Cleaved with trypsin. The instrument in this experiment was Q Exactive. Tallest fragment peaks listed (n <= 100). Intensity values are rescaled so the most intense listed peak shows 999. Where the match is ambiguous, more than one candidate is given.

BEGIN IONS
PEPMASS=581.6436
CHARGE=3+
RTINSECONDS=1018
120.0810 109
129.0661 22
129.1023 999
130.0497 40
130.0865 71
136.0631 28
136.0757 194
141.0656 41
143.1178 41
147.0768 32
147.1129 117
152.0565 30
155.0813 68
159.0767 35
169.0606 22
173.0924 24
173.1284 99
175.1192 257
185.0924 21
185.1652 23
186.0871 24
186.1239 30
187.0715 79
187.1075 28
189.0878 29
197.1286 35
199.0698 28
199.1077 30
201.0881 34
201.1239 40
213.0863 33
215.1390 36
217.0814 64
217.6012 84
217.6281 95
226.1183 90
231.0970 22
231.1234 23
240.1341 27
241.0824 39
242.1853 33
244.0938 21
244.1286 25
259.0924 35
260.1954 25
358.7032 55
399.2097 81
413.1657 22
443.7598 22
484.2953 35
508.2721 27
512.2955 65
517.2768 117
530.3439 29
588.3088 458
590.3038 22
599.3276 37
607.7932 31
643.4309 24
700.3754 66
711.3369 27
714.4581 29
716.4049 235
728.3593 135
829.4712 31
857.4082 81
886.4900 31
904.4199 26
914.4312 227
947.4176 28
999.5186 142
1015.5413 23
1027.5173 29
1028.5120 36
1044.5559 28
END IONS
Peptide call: RQNLSEEGLKANVER, very high
Modified residues: none
Theoretical neutral mass: 1741.9071 Da
Matched intensity: 40%
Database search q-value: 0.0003
Residues the ladder does not order: R1-N3, N12-E14
Interpreted peaks:
- y1 +R, 175.1192
- y4 +NVE, 517.2768
- y5 +A, 588.3088
- y6 +K, 716.4049
- y6^2, 358.7032
- y8^2 +GL, 443.7598
- y9 +E, 1015.5413
- y9^2, 508.2721
- b3 +RQN, 399.2097
- b4 +L, 512.2955
- b5 +S, 599.3276
- b6 +E, 728.3593
- b7 +E, 857.4082
- b8 +G, 914.4312
- b9 +L, 1027.5173
- y11-17^2, 607.7932
- b6-17, 711.3369
- a4, 484.2953
- a6, 700.3754
- a9, 999.5186
- b9 isotope, 1028.5120